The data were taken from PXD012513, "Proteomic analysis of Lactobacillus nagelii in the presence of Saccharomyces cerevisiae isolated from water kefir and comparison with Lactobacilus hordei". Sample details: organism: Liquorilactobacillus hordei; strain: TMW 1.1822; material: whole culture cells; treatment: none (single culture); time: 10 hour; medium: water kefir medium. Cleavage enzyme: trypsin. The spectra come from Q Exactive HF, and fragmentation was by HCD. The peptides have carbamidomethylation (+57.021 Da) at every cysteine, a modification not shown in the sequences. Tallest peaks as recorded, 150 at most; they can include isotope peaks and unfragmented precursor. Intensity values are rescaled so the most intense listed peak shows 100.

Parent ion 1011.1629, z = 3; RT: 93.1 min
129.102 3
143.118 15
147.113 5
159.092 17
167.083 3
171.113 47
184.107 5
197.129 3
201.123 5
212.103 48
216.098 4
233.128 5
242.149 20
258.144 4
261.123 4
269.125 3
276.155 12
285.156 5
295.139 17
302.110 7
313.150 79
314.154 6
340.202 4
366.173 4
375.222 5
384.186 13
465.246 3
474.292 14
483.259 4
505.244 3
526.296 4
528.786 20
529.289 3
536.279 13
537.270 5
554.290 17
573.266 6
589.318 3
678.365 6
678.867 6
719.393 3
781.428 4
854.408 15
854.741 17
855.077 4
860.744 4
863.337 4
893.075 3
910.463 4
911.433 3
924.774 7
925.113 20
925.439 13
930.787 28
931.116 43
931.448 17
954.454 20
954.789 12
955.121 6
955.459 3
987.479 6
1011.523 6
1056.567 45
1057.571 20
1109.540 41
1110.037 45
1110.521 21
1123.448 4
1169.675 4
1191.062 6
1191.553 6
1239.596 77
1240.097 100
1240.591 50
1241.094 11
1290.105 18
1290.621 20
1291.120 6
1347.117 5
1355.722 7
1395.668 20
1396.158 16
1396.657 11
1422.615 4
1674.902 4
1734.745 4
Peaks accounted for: 147.113 -> y1 +K | 276.155 -> y2 +E | 375.222 -> y3 +V | 474.292 -> y4 +V | 589.318 -> y5 +D | 1056.567 -> y9 | 528.786 -> y9(2+) | 1355.722 -> y11 +WL | 678.365 -> y11(2+) | 987.479 -> y17(2+) | 1109.540 -> y19(2+) +PF | 1191.062 -> y20(2+) +Y | 1239.596 -> y21(2+) +P | 1290.105 -> y22(2+) +T | 1347.117 -> y23(2+) +N | 1395.668 -> y24(2+) +P | 954.454 -> y25(3+) +A | 171.113 -> b2 +VA | 242.149 -> b3 +A | 554.290 -> b6 +PNT | 129.102 -> y1-H2O | 258.144 -> y2-H2O | 536.279 -> b6-H2O | 537.270 -> b6-NH3 | 143.118 -> a2 | 526.296 -> a6 | 184.107 -> internal-PN-CO | 212.103 -> internal-PN | 216.098 -> internal-NT | 233.128 -> internal-PY-CO | 261.123 -> internal-PY | 295.139 -> internal-PNT-H2O | 313.150 -> internal-PNT | 384.186 -> internal-APNT | 505.244 -> internal-PYPF | 573.266 -> internal-PNTPY | 159.092 -> imm. W | 314.154 -> internal-PNT+i | 529.289 -> y9(2+)+i | 678.867 -> y11(2+)+i | 954.789 -> y25(3+)+i | 955.121 -> y25(3+)+2i | 955.459 -> y25(3+)+3i | 1057.571 -> y9+i | 1110.037 -> y19(2+)+i | 1240.097 -> y21(2+)+i | 1240.591 -> y21(2+)+2i | 1241.094 -> y21(2+)+3i | 1396.158 -> y24(2+)+i | 1396.657 -> y24(2+)+2i
Assignment: VAAPNTPYPFSEAESDWLPNKQDVVEK
Chance of being right: 99%
Monoisotopic mass: 3030.4611 Da
Share of listed intensity explained: 75%
Bonds covered: 15 of 26
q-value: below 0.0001
Protein: Alpha-ketoacid dehydrogenase subunit beta (BSQ49_00270, A0A3S6QLL6)
Residues: 292-318
Residues the ladder does not order: V1-A2, P9-F10, S11-D16, W17-L18, P19-Q22